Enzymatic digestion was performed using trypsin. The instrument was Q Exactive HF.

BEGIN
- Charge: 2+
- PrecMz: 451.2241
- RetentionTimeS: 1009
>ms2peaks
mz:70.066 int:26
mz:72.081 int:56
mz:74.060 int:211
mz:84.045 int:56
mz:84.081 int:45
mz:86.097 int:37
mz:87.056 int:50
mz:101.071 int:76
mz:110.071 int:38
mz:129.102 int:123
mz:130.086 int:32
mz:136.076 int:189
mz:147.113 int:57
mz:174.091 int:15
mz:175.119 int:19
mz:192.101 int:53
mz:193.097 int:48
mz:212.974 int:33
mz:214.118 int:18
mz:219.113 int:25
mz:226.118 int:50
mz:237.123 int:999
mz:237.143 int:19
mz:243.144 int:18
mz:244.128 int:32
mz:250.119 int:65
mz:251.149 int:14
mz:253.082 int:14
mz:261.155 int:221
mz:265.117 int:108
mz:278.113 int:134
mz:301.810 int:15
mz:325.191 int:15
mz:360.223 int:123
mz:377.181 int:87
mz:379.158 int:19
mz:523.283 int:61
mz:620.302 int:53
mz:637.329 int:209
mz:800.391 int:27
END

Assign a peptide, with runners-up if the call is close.
1. TYNYVNK, 0.99

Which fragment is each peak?
Imm-V 72.081, a1 74.060, Imm-K-NH3 84.081, Imm-N 87.056, y1-H2O 129.102, y1-NH3 130.086, Imm-Y 136.076, y1 147.113, int(VN) 214.118, a2 237.123, y2-H2O 243.144, y2-NH3 244.128, int(YN-CO) 250.119, y2 261.155, b2 265.117, int(YN) 278.113, y3 360.223, int(NYV) 377.181, b3 379.158, y4 523.283, y5-NH3 620.302, y5 637.329, y6 800.391

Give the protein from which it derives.
NPC intracellular cholesterol transporter 2 (NPC2, P79345), residues 106 to 112.

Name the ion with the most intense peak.
The ion a2 accounts for m/z 237.123: the first 2 residues (TY), charge 1+, minus CO.